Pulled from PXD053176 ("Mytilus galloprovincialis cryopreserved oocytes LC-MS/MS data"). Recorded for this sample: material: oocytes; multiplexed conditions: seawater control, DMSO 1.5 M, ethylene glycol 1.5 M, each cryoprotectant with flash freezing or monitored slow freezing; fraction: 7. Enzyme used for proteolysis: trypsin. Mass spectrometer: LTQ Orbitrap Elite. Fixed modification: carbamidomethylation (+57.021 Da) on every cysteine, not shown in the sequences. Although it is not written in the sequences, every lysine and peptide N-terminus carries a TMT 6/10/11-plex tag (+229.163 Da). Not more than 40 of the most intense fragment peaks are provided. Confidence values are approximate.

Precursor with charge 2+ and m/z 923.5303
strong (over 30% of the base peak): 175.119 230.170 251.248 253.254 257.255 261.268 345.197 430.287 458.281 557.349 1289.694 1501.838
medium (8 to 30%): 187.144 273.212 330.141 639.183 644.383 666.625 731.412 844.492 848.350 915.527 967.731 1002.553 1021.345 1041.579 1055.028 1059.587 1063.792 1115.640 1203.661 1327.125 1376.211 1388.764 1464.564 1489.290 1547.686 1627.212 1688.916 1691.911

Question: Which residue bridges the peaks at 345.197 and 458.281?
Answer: The peaks are 113.084 apart, matching leucine or isoleucine (L/I) with residue mass 113.084.

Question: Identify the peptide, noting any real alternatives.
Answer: DLVSSLASGLLTIGDR
Probability correct: 0.99

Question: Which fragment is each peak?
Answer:
| m/z | ion |
|---|---|
| 175.119 | y1 |
| 1115.640 | y11 |
| 1289.694 | y13 |
| 1388.764 | y14 |
| 1501.838 | y15 |
| 345.197 | b1 |
| 458.281 | b2 |
| 557.349 | b3 |
| 644.383 | b4 |
| 731.412 | b5 |
| 844.492 | b6 |
| 915.527 | b7 |
| 1002.553 | b8 |
| 1059.587 | b9 |
| 330.141 | y3-NH3 |
| 1041.579 | b9-H2O |
| 430.287 | a2 |
| 230.170 | whole tag |